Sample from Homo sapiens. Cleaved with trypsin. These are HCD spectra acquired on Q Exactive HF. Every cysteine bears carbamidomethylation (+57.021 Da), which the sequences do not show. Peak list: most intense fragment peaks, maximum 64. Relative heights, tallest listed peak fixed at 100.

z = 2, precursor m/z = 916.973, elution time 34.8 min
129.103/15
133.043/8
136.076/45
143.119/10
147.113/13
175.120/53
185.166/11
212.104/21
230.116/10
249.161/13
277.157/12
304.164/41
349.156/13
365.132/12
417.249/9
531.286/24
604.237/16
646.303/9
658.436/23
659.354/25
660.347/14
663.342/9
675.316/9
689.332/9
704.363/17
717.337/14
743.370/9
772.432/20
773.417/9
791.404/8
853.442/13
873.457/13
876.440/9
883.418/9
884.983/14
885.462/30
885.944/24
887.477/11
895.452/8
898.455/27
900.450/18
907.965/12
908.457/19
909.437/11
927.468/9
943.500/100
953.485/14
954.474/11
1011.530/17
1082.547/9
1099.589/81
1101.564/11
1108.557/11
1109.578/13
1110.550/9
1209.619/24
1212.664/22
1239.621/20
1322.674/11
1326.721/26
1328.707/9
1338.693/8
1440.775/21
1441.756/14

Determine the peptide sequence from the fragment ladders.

From precursor m/z 916.973 and charge 2+, the neutral mass comes to 1831.931 Da.

Start at 19.018 (water plus a proton) and follow the y series from the C-terminus:
y1 175.120: +156.102 = R
y2 304.164: +129.044 = E
y3 417.249: +113.085 = L/I
y4 531.286: +114.037 = N
y5 659.354: +128.068 = Q
y6 772.432: +113.078 = L/I
y8 943.500: +171.068 = a gap (could be G + N, in either order)
y? 1099.589: +156.089 = a gap (could be R, or G + V, in either order)
y? 1212.664: +113.075 = L/I
y? 1326.721: +114.057 = N
y? 1440.775: +114.054 = N
Subtracting the last y ion from MH+: 392.16 = a gap, left open

These singly charged ions give only part of the sequence: [392.16 Da]NNL[156.089 Da][171.068 Da]LQNLER. Any L could be I.

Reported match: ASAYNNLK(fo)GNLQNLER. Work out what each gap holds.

392.16 = ASAY (calculated 392.170)
156.089 = K(fo) (calculated 156.090)
171.068 = GN (calculated 171.064)
Total: 1831.918 Da calculated, 1831.931 Da from the precursor.

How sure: highly likely
Explained peaks: Imm-Y = 136.076, y(1) = 175.120, b(3)-H2O = 212.104, b(3) = 230.116, y(2) = 304.164, y(3) = 417.249, y(4) = 531.286, b(6)-NH3 = 604.237, y(5) = 659.354, b(7)-NH3 = 717.337, y(6) = 772.432, parent-H2O++ = 907.965, parent-NH3++ = 908.457, y(8) = 943.500, y(9)-NH3 = 1082.547, y(9) = 1099.589, y(10) = 1212.664, y(11) = 1326.721, y(12) = 1440.775